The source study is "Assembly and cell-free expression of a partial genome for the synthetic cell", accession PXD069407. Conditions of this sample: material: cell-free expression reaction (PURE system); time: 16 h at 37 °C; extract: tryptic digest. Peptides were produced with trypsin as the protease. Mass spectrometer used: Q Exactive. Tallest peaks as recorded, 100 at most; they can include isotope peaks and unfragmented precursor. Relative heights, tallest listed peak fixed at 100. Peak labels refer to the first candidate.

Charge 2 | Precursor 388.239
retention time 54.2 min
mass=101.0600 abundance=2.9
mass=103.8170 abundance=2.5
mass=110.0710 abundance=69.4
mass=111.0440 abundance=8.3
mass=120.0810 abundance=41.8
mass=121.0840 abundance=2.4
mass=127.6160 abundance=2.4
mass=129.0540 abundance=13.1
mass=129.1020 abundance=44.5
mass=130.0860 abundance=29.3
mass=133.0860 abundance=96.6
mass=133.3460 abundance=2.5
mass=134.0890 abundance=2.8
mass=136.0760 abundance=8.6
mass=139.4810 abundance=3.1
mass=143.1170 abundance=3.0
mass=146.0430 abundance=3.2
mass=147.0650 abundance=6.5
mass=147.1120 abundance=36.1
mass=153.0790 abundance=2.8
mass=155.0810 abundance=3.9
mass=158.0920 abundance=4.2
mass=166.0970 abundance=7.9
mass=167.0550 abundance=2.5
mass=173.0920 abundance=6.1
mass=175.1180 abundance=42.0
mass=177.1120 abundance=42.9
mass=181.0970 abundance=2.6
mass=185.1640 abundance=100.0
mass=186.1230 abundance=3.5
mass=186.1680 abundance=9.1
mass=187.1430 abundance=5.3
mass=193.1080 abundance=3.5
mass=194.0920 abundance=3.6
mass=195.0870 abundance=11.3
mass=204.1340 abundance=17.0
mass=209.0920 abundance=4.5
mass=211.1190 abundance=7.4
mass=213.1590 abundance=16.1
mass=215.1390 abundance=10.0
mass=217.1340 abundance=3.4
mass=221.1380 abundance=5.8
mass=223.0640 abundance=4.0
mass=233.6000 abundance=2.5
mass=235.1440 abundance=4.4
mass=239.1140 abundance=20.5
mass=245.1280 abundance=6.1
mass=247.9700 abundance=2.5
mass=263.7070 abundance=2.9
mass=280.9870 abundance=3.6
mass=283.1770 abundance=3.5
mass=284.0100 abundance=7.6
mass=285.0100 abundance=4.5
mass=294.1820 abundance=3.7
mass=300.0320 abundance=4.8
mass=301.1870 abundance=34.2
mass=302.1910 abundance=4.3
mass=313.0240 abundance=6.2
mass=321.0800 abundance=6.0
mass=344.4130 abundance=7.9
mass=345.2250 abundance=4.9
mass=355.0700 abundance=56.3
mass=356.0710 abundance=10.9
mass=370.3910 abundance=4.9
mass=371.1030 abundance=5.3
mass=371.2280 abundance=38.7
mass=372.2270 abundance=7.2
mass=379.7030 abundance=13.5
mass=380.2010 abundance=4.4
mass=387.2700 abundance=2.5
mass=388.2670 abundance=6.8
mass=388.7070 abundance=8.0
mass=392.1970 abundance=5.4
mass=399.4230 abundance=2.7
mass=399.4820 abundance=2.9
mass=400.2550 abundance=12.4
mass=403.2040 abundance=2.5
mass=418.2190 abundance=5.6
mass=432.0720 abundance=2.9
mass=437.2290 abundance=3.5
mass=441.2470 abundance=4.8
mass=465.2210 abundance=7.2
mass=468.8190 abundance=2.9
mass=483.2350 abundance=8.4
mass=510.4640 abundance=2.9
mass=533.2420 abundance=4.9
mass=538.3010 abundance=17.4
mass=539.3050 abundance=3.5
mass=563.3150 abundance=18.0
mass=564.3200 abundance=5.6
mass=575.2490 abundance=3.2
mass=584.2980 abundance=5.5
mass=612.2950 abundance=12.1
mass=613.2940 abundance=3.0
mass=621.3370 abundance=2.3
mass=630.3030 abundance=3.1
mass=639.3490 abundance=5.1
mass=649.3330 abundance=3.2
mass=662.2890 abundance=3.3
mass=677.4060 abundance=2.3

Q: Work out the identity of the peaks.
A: 147.1120: y1; 204.1340: y2; 301.1870: y3; 400.2550: y4; 563.3150: y5; 213.1590: b2; 129.1020: y1-H2O; 130.0860: y1-NH3; 186.1230: y2-H2O; 283.1770: y3-H2O; 185.1640: a2; 136.0760: imm(Y); 186.1680: a2 isotope; 302.1910: y3 isotope; 564.3200: y5 isotope

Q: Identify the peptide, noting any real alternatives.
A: VIYVPGK
Reliability: near certain

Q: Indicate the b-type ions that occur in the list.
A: b2.

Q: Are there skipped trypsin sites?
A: No, none.

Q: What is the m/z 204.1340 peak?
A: The ion observed at m/z 204.1340 is y2. It represents the last 2 residues (GK), charge 1+.